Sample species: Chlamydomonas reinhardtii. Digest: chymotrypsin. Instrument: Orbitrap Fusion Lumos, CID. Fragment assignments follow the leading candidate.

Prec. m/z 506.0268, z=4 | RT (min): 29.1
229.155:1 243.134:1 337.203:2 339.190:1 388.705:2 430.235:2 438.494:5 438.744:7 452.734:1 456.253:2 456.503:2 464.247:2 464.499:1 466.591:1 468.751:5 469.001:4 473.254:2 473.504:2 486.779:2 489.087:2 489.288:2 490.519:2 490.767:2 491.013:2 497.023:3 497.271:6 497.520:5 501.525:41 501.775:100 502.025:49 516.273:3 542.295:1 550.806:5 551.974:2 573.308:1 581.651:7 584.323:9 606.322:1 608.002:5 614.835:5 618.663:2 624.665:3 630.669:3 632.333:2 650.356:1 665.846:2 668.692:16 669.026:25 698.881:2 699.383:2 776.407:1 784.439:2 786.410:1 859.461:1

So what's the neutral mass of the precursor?
It is 2020.078 Da, since (m/z − 1.00728) × 4 gives that value.

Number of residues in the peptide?
Its length is 18 residues.

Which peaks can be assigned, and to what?
337.203 y5²⁺
859.461 y7
430.235 y7²⁺
486.779 y8²⁺
550.806 y9²⁺
614.835 y10²⁺
650.356 y11²⁺
698.881 y12²⁺
551.974 y14³⁺
584.323 y15³⁺
438.494 y15⁴⁺
608.002 y16³⁺
456.253 y16⁴⁺
630.669 b17³⁺
243.134 y2-H2O
542.295 y9-NH3²⁺
606.322 y10-NH3²⁺
776.407 b8-NH3
388.705 b8-NH3²⁺
452.734 b9-NH3²⁺
516.273 b10-H2O²⁺
573.308 b11-NH3²⁺
665.846 b13-H2O²⁺
501.525 parent-H2O⁴⁺
501.775 parent-NH3⁴⁺
438.744 y15⁴⁺ isotope
456.503 y16⁴⁺ isotope
502.025 parent-NH3⁴⁺ isotope
699.383 y12²⁺ isotope

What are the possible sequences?
QAAPRTPAQQIADRQKEL
Conf.: 99%
Other contenders: -